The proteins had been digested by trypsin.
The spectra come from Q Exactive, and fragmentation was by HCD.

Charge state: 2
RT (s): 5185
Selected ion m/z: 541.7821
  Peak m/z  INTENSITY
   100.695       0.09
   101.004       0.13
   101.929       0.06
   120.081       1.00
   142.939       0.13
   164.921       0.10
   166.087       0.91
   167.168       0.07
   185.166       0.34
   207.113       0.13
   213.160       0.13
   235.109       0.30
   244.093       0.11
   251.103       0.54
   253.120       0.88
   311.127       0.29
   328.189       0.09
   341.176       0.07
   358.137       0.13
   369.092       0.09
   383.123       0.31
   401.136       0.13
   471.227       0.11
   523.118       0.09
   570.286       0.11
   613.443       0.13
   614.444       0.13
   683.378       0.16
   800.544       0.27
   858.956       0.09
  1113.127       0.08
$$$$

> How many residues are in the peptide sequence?
Residue count: 9.

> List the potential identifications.
LVDQNIFSF
Probability correct: 0.99
Runners-up: nothing close

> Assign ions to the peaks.
F immonium 120.081, y1 166.087, y2 253.120, a2 185.166, y2-H2O 235.109, b6 683.378, internal DQN 358.137, b2 213.160, internal DQ 244.093, b5 570.286, b3 328.189

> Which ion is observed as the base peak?
For m/z 120.081, the assignment is F immonium: the immonium ion of phenylalanine.

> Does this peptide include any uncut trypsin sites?
There are none.

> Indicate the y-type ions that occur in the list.
y1 and y2.